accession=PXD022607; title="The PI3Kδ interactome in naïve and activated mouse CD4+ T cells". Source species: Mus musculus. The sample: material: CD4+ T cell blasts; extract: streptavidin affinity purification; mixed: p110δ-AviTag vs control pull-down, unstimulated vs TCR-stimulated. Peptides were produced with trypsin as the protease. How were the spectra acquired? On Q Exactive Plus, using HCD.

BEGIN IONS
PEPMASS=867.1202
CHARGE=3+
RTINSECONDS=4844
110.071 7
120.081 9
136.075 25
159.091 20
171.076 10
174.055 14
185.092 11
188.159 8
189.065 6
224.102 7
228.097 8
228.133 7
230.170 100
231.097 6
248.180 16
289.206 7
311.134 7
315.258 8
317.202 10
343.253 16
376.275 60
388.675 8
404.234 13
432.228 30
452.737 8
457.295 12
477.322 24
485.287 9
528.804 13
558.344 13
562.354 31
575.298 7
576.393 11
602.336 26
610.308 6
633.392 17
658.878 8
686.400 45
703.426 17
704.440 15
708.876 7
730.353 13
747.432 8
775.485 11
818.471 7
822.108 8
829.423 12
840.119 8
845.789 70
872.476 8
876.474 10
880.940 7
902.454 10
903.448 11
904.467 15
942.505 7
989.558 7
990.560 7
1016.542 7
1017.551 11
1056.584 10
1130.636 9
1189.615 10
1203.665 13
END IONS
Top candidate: [+229.1629]-SDM[+15.9949]NTVLNYIFSH[+57.0215]AQVTK[+229.1629]
Conf.: probable
Precursor error: -5.0 ppm
Bonds covered: 10 of 17
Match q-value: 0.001
Order not shown by the fragments: M3-Y9, A14-Q15
Assigned peaks: immonium H 110.07, immonium F 120.08, immonium Y 136.08, cleaved tag 230.17, a1+ 289.21, b1+ 317.20, y1+ 376.28, a2+ 404.23, b2+ 432.23, y2+ 477.32, y6++ 485.29, y7++ 528.80, y3+ 576.39, y8++ 602.34, y9++ 658.88, b5-CH4SO+ 730.35, y5+ 775.49, b6-CH4SO+ 829.42, p-CH4SO+++ 845.79, b7-CH4SO+ 942.51, y8+ 1203.67